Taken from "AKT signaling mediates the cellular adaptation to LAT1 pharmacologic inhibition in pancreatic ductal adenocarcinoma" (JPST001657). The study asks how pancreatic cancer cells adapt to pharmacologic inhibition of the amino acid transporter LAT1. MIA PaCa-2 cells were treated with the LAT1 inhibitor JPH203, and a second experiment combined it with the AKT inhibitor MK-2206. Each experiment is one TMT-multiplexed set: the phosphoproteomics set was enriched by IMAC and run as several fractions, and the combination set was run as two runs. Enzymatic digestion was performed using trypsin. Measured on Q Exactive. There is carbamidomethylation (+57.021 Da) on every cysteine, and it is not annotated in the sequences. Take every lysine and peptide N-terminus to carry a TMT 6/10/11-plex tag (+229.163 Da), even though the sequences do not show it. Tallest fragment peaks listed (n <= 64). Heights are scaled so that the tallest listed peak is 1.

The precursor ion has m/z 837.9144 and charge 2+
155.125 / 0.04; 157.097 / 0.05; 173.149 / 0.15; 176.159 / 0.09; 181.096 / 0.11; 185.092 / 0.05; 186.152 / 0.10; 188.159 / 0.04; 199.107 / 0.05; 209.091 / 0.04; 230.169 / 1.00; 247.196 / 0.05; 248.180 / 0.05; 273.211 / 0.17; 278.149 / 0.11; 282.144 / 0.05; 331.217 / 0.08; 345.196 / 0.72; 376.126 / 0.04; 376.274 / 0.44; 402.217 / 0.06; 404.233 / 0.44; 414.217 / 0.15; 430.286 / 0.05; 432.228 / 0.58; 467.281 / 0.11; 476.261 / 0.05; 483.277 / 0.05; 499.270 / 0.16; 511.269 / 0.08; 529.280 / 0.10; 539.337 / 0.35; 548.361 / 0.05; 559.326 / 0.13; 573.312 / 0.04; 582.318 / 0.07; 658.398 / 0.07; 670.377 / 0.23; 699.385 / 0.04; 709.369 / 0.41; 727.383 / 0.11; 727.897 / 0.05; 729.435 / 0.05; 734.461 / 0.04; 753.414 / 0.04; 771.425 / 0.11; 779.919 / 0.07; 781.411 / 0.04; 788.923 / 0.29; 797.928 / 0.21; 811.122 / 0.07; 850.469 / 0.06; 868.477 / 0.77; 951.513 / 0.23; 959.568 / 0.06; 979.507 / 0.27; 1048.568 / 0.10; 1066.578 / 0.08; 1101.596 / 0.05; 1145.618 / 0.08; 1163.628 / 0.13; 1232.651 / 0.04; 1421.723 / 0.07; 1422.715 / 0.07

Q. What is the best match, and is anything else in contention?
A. DSPPT[Phospho]PTMYK (confidence 98%)

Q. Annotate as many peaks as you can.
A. whole tag 230.169, y(5) 868.477, b(1) 345.196, b(2) 432.228, y(1) 376.274, a(2) 404.233, b(5)-H3PO4 709.369, y(2) 539.337, parent-H3PO4++ 788.923, y(6)-H3PO4 951.513, y(3) 670.377, b(2)-H2O 414.217, internal-PT-H2O 181.096, y(4) 771.425, y(7)-H3PO4 1048.568, b(3) 529.280, b(3)-H2O 511.269, y(8)-H3PO4 1145.618, y(5)-H2O 850.469, y(6)-H3PO4++ 476.261, internal-SPP 282.144, internal-SP-CO 157.097, internal-SP 185.092, internal-PT 199.107, y(9)-H3PO4 1232.651, internal-PPT[Phospho] 376.126, y(8)-H3PO4++ 573.312, y(4)-H2O 753.414

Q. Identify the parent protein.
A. Palmitoyltransferase ZDHHC5 (ZDHHC5, Q9C0B5), residues 344 to 353.

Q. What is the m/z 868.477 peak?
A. The peak at m/z 868.477 belongs to y(5), i.e. the last 5 residues (PTMYK), charge 1+.

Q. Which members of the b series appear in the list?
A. b1, b2 and b3.

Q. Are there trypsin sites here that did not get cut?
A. None present.